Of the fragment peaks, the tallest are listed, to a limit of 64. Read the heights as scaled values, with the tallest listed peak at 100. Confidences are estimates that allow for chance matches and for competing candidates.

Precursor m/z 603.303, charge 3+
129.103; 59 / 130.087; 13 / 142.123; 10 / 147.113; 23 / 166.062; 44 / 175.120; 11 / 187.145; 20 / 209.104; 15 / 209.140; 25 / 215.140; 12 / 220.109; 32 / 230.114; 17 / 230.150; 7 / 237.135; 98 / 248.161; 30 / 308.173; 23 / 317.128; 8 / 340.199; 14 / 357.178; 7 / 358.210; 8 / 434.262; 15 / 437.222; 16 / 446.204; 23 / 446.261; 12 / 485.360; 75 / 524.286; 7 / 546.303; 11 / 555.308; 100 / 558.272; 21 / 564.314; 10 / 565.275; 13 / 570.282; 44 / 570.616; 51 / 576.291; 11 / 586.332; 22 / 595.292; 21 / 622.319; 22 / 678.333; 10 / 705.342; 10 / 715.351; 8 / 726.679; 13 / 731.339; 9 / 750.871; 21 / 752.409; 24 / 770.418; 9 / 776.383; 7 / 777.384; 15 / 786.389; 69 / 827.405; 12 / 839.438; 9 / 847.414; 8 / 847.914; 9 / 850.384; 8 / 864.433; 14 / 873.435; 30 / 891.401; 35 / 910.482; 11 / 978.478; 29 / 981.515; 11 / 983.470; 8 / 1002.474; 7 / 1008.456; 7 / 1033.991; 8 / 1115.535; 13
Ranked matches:
1) VHAAADKHNSVEDSVTK 0.99
PTMs: none | Formula: C75H122N24O28 | Bond coverage: 13 of 16 | From protein: Cyclin-T1 (CCNT1, O60563) | Residues: 486-502 | Protein's organism: Homo sapiens | Measured neutral mass: 1806.887 Da
Ion assignments:
b2 237.135
y15(2+) 786.389
y1-18 129.103
y16(3+) iso1 570.616
y16(3+) 570.282
y2 248.161
y9 978.478
a2 209.140
y1 147.113
b3 308.173
y11(2+) 622.319
y10(2+) 558.272
y14(2+) 750.871
y4 434.262
y8 864.433
y1-17 130.087
y10 1115.535
b6 565.275
y6 678.333
b14(2+) 731.339
y13(2+) 715.351
y8-17 847.414
y2-18 230.150

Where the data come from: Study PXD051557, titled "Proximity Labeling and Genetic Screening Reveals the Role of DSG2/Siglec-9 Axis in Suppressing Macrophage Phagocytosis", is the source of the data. Material from Homo sapiens was analysed. The sample: strain: A375 melanoma cell line; material: cells; extract: streptavidin enrichment of biotinylated proteins. The digestion used trypsin. The peptide ions were fragmented by HCD; the mass spectrometer was Q Exactive.